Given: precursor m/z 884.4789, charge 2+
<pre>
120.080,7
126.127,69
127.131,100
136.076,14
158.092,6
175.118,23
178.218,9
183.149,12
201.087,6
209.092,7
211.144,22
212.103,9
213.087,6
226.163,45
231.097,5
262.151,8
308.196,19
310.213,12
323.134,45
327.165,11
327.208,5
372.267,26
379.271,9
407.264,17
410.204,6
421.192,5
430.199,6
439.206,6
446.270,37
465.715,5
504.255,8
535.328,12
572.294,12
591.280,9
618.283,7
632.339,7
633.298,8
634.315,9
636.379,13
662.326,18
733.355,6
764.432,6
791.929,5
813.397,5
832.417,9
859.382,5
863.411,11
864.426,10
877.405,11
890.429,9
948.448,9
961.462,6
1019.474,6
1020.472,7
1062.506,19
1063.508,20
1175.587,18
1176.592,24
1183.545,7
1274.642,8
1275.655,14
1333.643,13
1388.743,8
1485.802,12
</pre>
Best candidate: VSPPLVITEAEADTGLR, 90%
Mods: none | Molecular formula: C77H130N20O27 | Monoisotopic mass: 1766.9414 Da | Precursor error: +1.0 ppm | Bond coverage: 8 of 16 | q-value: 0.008 | Measured neutral mass: 1766.943 Da | Stretches of unproven order: V1-L5, A10-E11, A12-D13, T14-L16
Explained peaks:
<pre>
120.080,7 <none>
126.127,69 <none>
127.131,100 <none>
136.076,14 <none>
158.092,6 <y1-NH3>
175.118,23 <y1>
178.218,9 <none>
183.149,12 <none>
201.087,6 <none>
209.092,7 <none>
211.144,22 <none>
212.103,9 <none>
213.087,6 <none>
226.163,45 <none>
231.097,5 <none>
262.151,8 <none>
308.196,19 <none>
310.213,12 <none>
323.134,45 <none>
327.165,11 <none>
327.208,5 <none>
372.267,26 <none>
379.271,9 <none>
407.264,17 <none>
410.204,6 <none>
421.192,5 <none>
430.199,6 <none>
439.206,6 <none>
446.270,37 <y4>
465.715,5 <none>
504.255,8 <none>
535.328,12 <none>
572.294,12 <none>
591.280,9 <none>
618.283,7 <none>
632.339,7 <y6>
633.298,8 <none>
634.315,9 <none>
636.379,13 <none>
662.326,18 <none>
733.355,6 <none>
764.432,6 <none>
791.929,5 <none>
813.397,5 <none>
832.417,9 <y8>
859.382,5 <none>
863.411,11 <none>
864.426,10 <none>
877.405,11 <none>
890.429,9 <none>
948.448,9 <none>
961.462,6 <y9>
1019.474,6 <none>
1020.472,7 <none>
1062.506,19 <y10>
1063.508,20 <y10 M+1>
1175.587,18 <y11>
1176.592,24 <y11 M+1>
1183.545,7 <none>
1274.642,8 <y12>
1275.655,14 <none>
1333.643,13 <none>
1388.743,8 <none>
1485.802,12 <none>
</pre>

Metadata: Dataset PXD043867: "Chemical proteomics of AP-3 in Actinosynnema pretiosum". This sample is of Actinosynnema pretiosum origin. Sample conditions: strain: ATCC 31280; material: mycelium cell lysate; genotype: wild type; extract: photoaffinity probe pull-down, streptavidin enrichment; tmt mix: dead-YNE control probe (126) and QG-YNE AP-3 probe (127). The peptides result from digestion with trypsin. For these measurements the instrument was Orbitrap Fusion Lumos and fragmentation was done by HCD.